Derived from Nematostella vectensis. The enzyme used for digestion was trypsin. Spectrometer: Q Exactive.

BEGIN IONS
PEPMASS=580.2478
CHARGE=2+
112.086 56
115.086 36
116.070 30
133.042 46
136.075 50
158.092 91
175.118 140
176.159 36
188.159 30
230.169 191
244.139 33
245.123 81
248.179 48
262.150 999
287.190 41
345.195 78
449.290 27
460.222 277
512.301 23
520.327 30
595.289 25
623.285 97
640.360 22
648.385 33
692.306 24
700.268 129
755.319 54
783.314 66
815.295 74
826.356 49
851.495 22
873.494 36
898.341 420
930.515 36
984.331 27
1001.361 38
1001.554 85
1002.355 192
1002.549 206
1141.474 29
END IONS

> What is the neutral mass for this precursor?
The expression (m/z − 1.00728) × 2 evaluates to 1158.481 Da.

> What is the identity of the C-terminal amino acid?
The residue is arginine (R).

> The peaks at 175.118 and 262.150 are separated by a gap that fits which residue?
It works out to 87.032, which fits serine (S) (residue mass 87.032).

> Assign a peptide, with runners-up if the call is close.
1. [+229.1629]-DDYC[+57.0215]DSR [0.99]

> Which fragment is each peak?
112.09 (R-NH3 immonium), 133.04 (C(cam) immonium), 136.08 (Y immonium), 158.09 (y(1)-NH3), 175.12 (y(1)), 230.17 (intact tag), 244.14 (y(2)-H2O), 245.12 (y(2)-NH3), 262.15 (y(2)), 345.20 (b(1)), 460.22 (b(2)), 595.29 (a(3)), 623.29 (b(3)), 700.27 (y(5)), 755.32 (a(4)), 783.31 (b(4)), 815.30 (y(6)), 898.34 (b(5))

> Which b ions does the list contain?
b1, b2, b3, b4 and b5.

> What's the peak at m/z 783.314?
It is b(4) at m/z 783.314: the first 4 residues (DDYC), charge 1+.

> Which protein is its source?
PLAC domain-containing protein (NEMVEDRAFT_v1g99266, A7RZX8), residues 345 to 351.